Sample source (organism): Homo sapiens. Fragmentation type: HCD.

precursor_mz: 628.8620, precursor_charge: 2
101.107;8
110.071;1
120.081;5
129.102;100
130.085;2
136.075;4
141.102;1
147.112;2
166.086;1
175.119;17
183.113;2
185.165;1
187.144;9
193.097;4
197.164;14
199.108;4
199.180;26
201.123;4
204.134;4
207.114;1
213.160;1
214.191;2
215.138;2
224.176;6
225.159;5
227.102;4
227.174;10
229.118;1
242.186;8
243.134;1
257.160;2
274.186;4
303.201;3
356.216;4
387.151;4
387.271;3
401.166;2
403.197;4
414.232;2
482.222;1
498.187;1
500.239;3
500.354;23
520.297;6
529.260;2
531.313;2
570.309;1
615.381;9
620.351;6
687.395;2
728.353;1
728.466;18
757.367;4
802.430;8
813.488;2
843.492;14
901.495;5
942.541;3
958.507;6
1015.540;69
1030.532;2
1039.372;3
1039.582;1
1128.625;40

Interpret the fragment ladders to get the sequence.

The precursor ion (m/z 628.8620, charge 2+) has a neutral mass of 1255.709 Da.

y ladder (C-terminus first), start = water + proton (19.018):
y1 175.119: +156.101 = R
y2 274.186: +99.067 = V
y3 387.271: +113.085 = L/I
y4 500.354: +113.083 = L/I
y5 615.381: +115.027 = D
y6 728.466: +113.085 = L/I
y7 843.492: +115.026 = D
y9 1015.540: +172.048 = perhaps D + G (order unknown)
y10 1128.625: +113.085 = L/I
From the end of the y ladder to the whole peptide (MH+): 128.09 = K

b series read N-terminus first; origin at a proton (1.007):
b2 242.186: +241.179 = perhaps K + L/I (order unknown)
b4 414.232: +172.046 = perhaps D + G (order unknown)
b5 529.260: +115.028 = D
b7 757.367: +228.107 = perhaps D + L/I, or E + V, or M + P (order unknown)

These steps get as far as KL[172.046 Da]DLDLLVR, leaving the gaps open. Leu and Ile weigh the same, so both are written L.

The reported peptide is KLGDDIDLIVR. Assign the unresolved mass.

The gap of 172.046 is GD, calculated 172.048.
Its calculated mass is 1255.714 Da, and the precursor gives 1255.709.

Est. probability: 0.99
Fragment matches:
1015.540 → y9+
1128.625 → y10+
199.180 → LI-CO internal
500.354 → y4+
728.466 → y6+
175.119 → y1+
843.492 → y7+
227.174 → LI internal
615.381 → y5+
242.186 → b2+
101.107 → a1+
224.176 → b2-H2O+
620.351 → precursor-NH3++
225.159 → b2-NH3+
201.123 → DI-CO internal
274.186 → y2+
757.367 → b7+
387.271 → y3+
401.166 → LGDD internal
529.260 → b5+
414.232 → b4+
257.160 → y2-NH3+
214.191 → a2+
213.160 → IV internal
229.118 → DI internal
185.165 → IV-CO internal